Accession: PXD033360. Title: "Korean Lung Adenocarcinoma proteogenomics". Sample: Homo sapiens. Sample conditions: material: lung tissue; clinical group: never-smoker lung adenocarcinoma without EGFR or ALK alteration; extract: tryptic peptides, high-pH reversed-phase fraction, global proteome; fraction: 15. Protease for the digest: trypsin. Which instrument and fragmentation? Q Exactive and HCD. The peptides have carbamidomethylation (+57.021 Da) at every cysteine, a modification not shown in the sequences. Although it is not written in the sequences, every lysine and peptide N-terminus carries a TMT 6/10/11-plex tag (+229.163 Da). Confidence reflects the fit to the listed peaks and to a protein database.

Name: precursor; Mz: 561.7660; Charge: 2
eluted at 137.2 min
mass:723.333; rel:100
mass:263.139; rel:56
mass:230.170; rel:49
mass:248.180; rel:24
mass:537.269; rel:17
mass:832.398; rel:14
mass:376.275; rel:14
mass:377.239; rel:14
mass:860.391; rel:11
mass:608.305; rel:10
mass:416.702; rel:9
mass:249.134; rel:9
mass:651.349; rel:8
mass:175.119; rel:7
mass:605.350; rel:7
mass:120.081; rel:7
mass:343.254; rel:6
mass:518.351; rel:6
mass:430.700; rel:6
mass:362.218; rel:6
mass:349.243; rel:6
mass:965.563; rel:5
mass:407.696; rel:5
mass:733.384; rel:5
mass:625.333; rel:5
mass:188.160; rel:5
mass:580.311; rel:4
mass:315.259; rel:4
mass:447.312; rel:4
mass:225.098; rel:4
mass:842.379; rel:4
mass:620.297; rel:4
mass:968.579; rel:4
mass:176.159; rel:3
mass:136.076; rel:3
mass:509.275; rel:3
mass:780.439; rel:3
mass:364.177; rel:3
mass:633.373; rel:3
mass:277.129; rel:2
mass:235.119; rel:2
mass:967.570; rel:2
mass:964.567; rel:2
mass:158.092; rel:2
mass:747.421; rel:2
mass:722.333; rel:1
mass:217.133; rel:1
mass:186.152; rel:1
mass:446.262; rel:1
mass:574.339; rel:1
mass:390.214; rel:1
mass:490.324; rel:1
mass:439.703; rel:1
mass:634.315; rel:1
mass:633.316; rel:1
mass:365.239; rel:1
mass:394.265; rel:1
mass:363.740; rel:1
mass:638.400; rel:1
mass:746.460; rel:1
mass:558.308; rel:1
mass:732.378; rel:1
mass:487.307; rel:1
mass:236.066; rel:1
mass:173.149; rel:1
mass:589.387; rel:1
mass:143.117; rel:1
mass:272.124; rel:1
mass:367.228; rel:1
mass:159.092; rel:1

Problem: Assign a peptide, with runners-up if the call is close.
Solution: FCADHPF
Confidence in the match: 85%
Alternatives: nothing close

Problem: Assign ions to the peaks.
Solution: y2 (263.139), b1 (377.239), b2 (537.269), b3 (608.305), b4 (723.333), b5 (860.391), b5(2+) (430.700), b5-H2O (842.379), a1 (349.243), a2 (509.275), a3 (580.311), a5 (832.398), internal HP (235.119), imm(F) (120.081), intact tag (230.170)